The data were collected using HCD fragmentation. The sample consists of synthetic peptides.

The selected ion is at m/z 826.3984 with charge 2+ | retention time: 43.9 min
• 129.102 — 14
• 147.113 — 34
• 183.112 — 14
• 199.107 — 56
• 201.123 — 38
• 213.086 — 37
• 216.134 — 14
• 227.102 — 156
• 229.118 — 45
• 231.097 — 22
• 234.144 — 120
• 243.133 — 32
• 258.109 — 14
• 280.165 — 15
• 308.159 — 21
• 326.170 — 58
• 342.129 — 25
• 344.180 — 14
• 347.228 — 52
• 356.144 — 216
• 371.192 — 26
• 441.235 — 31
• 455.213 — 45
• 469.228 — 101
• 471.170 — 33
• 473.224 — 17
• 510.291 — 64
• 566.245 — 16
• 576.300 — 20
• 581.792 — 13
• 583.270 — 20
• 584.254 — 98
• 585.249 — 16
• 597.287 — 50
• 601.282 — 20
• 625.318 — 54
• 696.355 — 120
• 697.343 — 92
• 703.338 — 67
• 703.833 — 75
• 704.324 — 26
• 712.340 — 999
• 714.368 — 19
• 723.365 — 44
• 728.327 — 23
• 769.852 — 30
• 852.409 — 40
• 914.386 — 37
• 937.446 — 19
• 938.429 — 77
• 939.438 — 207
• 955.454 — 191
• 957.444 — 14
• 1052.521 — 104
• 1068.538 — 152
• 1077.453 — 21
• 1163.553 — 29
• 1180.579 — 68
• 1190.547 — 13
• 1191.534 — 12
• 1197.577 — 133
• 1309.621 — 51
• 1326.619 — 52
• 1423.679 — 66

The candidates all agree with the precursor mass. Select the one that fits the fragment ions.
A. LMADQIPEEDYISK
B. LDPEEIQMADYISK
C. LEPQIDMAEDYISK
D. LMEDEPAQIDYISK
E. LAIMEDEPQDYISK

Option B.

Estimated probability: 0.99
Peak labels:
147.113,y1
234.144,y2
347.228,y3
510.291,y4
625.318,y5
696.355,y6
955.454,y8
1068.538,y9
1197.577,y10
1326.619,y11
1423.679,y12
712.340,y12²⁺
769.852,y13²⁺
229.118,b2
326.170,b3
455.213,b4
584.254,b5
697.343,b6
129.102,y1-H2O
216.134,y2-H2O
937.446,y8-H2O
469.228,y8-H2O²⁺
703.338,y12-H2O²⁺
703.833,y12-NH3²⁺
308.159,b3-H2O
566.245,b5-H2O
938.429,b8-H2O
201.123,a2
199.107,int. PE-CO
213.086,int. DP
227.102,int. PE
243.133,int. EI
342.129,int. DPE
356.144,int. PEE
371.192,int. EIQ
471.170,int. DPEE
597.287,int. PEEIQ
728.327,int. PEEIQM